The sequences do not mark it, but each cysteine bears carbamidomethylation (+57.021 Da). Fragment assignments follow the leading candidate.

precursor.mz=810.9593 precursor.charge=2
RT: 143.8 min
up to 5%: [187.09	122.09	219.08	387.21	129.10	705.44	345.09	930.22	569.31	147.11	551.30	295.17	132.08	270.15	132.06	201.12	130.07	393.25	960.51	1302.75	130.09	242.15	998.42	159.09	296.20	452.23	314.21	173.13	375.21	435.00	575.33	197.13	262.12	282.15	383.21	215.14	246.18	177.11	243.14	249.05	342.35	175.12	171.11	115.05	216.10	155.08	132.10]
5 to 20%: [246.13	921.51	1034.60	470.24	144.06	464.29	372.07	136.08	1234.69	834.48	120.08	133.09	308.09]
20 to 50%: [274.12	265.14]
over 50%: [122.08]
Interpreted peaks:
147.11  y1 +K
246.18  y2 +V
393.25  y3 +F
464.29  y4 +A
705.44  y6 +LQ
834.48  y7 +E
921.51  y8 +S
1034.60  y9 +L
1234.69  y11 +TV
274.12  b2 +SW
387.21  b3 +L
129.10  y1-H2O
130.09  y1-NH3
575.33  y5-NH3
470.24  b4-H2O
569.31  b5-H2O
246.13  a2
296.20  internal LTV-H2O
314.21  internal LTV
120.08  imm(F)
159.09  imm(W)
Interpretation: SWLTVLSELQAFVK - 0.99
Modified residues: none
Calculated monoisotopic mass: 1619.8923 Da
Error: +7.2 ppm
Bonds covered: 10 of 13
Protein: Adenylyl cyclase-associated protein (IscW_ISCW023355, B7QL57)
Precursor neutral mass: 1619.904 Da
Stretches of unproven order: S1-W2, T4-V5, L9-Q10

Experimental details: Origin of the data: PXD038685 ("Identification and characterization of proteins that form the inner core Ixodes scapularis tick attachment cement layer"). The study covers Ixodes scapularis and Oryctolagus cuniculus. Sample details: extract: urea protein extract, trypsin digest. Protease for the digest: trypsin. Analysis was carried out on Q Exactive HF.